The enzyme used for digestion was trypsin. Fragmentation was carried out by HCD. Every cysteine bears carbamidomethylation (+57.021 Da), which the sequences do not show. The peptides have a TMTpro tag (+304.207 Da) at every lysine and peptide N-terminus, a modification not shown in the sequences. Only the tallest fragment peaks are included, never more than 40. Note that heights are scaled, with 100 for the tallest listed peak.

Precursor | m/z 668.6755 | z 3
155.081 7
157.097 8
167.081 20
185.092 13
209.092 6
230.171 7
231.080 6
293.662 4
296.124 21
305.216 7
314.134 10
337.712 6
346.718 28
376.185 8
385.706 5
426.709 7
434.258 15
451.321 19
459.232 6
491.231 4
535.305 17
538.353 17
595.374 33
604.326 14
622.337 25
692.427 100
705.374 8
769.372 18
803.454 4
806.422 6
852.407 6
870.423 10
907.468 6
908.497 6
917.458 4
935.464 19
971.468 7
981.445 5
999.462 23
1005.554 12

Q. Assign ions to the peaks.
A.
y1	451.32
y2	538.35
y3	595.37
y4	692.43
y4++	346.72
y6	908.50
y7	1005.55
b1	434.26
b2	535.31
b3	622.34
b4	769.37
b5	870.42
b6	999.46
y4-H2O++	337.71
y5-H2O	803.45
b3-H2O	604.33
b4-CH4SO	705.37
b5-CH4SO	806.42
b5-H2O	852.41
b6-CH4SO	935.46
b6-H2O	981.45
a6	971.47
int(PG)	155.08
int(PS-CO)	157.10
int(PS-H2O)	167.08
int(PS)	185.09
int(EPS-H2O)	296.12
int(EPS)	314.13
tag ion	305.22

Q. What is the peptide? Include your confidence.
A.
1) ETSM(ox)TEPSEPGSK [confident, 99%]

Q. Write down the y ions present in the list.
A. y1, y2, y3, y4, y6 and y7.